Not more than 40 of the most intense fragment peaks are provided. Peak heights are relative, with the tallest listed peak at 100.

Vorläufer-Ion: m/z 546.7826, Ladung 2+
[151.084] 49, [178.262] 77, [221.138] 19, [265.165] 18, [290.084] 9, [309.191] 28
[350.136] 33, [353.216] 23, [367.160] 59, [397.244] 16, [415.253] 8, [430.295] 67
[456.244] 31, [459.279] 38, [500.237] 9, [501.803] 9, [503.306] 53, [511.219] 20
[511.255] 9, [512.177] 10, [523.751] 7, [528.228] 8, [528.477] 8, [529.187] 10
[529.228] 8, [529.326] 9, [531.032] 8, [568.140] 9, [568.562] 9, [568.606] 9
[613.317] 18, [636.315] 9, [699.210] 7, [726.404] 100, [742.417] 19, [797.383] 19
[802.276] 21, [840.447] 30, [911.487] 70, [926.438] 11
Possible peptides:
1. QELELLNAY (confidence 0.99)
Formula: C49H77N11O17; Calculated mass: 1091.5499 Da; Share of listed intensity explained: 33%; Backbone bonds with an ion: 5 of 8; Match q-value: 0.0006; Neutral mass: 1091.551 Da
Peak labels: 367.160 = y3 +NAY | 500.237 = b4 | 613.317 = b5 +L | 726.404 = b6 +L | 840.447 = b7 +N | 911.487 = b8 +A | 350.136 = y3-NH3

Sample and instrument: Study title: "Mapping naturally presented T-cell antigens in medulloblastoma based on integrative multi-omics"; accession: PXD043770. Organism: Homo sapiens. The sample: material: brain tumor tissue; clinical group: medulloblastoma; extract: HLA class I immunoprecipitation (W6/32). Keep in mind that nobody digested this sample with a protease before measuring it. The measurements used Orbitrap Fusion Lumos as the mass spectrometer and CID for fragmentation.